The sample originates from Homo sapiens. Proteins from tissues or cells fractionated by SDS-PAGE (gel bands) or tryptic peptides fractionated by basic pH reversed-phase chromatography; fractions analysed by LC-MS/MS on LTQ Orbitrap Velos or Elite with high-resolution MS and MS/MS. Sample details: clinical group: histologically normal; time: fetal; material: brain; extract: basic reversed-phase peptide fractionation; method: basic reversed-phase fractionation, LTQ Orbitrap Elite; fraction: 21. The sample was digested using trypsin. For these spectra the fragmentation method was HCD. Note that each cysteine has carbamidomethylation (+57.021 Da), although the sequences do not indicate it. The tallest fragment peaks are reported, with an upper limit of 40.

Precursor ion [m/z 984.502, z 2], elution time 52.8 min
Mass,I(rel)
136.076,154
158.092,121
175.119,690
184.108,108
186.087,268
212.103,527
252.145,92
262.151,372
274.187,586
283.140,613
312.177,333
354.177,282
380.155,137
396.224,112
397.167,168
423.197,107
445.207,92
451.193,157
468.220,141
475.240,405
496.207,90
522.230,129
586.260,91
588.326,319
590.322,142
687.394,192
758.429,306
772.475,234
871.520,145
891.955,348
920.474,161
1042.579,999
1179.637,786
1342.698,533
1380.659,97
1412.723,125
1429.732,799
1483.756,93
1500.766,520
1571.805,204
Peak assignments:
175.119 → y1 +R
312.177 → y2 +H
475.240 → y3 +Y
588.326 → y4 +L
687.394 → y5 +V
758.429 → y6 +A
871.520 → y7 +L
1042.579 → y9 +GN
1179.637 → y10 +H
590.322 → y10++
1342.698 → y11 +Y
1429.732 → y12 +S
1500.766 → y13 +A
1571.805 → y14 +A
891.955 → y16++ +PN
186.087 → b2 +AN
283.140 → b3 +P
468.220 → b5 +NA
1380.659 → b14
380.155 → b4-NH3
451.193 → b5-NH3
522.230 → b6-NH3
158.092 → a2
184.108 → internal NP-CO
212.103 → internal NP
354.177 → internal PNAA
136.076 → Y immonium
Peptide: ANPNAASYHGNLAVLYHR
Match confidence: almost certain, 99%
Other possibilities: n/a
Theoretical neutral mass: 1966.9762 Da
Intensity explained: 80%
Protein's organism: Homo sapiens
Precursor neutral mass: 1966.989 Da